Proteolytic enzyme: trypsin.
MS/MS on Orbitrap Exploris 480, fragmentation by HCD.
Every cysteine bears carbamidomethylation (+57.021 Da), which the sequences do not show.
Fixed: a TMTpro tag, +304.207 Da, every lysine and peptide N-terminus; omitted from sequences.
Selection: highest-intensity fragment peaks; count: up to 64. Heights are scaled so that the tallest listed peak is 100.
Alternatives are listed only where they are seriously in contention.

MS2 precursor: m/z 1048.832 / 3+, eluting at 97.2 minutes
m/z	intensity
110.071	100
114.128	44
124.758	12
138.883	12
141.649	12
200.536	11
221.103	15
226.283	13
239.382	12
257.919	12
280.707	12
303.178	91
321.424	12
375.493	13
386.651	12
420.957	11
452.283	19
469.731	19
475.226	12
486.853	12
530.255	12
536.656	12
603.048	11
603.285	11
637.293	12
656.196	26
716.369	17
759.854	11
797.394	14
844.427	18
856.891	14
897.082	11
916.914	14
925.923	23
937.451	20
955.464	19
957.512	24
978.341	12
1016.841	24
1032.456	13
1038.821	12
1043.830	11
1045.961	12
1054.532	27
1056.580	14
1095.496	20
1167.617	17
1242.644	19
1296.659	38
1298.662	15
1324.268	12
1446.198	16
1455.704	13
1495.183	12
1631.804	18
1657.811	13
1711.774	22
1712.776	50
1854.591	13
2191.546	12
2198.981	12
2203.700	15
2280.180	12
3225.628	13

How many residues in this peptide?
Peptide length = 24 residues.

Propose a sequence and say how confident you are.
{"FACNGTVIEHPEY[+79.9663]GEVIQLQGDQR": 0.99}

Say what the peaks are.
* 110.071 = immonium H
* 303.178 = y2
* 452.283 = b1
* 475.226 = y4
* 603.285 = y5
* 656.196 = internal PEY[+79.9663]GE
* 716.369 = y6
* 797.394 = b4
* 844.427 = y7
* 937.451 = b6-H2O
* 955.464 = b6
* 957.512 = y8
* 1054.532 = b7
* 1056.580 = y9
* 1167.617 = b8
* 1242.644 = y11
* 1296.659 = b9
* 1711.774 = y14

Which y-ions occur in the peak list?
y2, y4, y5, y6, y7, y8, y9, y11 and y14.

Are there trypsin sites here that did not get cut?
None present.

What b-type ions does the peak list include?
b1, b4, b6, b7, b8 and b9.